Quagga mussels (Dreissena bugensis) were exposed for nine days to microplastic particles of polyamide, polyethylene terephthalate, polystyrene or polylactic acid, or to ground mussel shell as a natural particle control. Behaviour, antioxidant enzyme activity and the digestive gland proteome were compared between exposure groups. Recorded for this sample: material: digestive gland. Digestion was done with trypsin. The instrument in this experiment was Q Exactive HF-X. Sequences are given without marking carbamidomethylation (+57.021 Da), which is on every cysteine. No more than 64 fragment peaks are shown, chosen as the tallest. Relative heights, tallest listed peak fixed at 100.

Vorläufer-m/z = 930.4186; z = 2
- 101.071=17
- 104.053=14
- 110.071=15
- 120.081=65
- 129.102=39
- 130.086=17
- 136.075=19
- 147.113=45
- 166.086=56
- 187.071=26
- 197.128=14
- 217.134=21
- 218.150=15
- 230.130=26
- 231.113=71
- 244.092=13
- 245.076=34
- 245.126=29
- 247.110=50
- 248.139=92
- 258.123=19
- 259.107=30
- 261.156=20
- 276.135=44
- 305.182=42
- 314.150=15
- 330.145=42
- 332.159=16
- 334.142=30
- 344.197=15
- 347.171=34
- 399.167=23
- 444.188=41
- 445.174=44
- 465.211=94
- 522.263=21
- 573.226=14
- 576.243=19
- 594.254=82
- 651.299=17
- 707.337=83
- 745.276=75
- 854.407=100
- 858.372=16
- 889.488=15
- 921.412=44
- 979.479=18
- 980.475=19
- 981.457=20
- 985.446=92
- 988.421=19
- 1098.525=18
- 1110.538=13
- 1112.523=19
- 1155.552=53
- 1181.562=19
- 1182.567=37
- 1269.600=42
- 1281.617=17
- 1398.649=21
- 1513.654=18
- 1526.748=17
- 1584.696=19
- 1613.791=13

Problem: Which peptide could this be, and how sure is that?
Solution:
1. QFADENGLMFLECSAK (99%)

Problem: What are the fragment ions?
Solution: 854.407: y7 | 465.211: y4 | 248.139: a2 | 985.446: y8 | 707.337: y6 | 594.254: y5 | 745.276: b7-NH3 | 120.081: F immonium | 1155.552: y10 | 147.113: y1 | 445.174: b4-NH3 | 276.135: b2 | 921.412: parent-H2O^2 | 330.145: b3-NH3 | 1269.600: y11 | 305.182: y3 | 444.188: b4-H2O | 129.102: y1-H2O | 245.076: int(DE) | 347.171: b3 | 259.107: b2-NH3 | 187.071: int(AD) | 1398.649: y12 | 258.123: b2-H2O | 576.243: y5-H2O | 988.421: b9-H2O | 1584.696: y14 | 1098.525: y9 | 1513.654: y13 | 101.071: a1 | 130.086: y1-NH3 | 858.372: b8-NH3 | 218.150: y2 | 104.053: M immonium | 573.226: b5-H2O | 244.092: int(EN)
Looks chimeric with: VM(+15.99)SPFVAMTNIENFNK (2+), giving 247.110: b2 | 261.156: y2 | 334.142: b3 | 522.263: y4 | 979.479: y8 | 1181.562: y10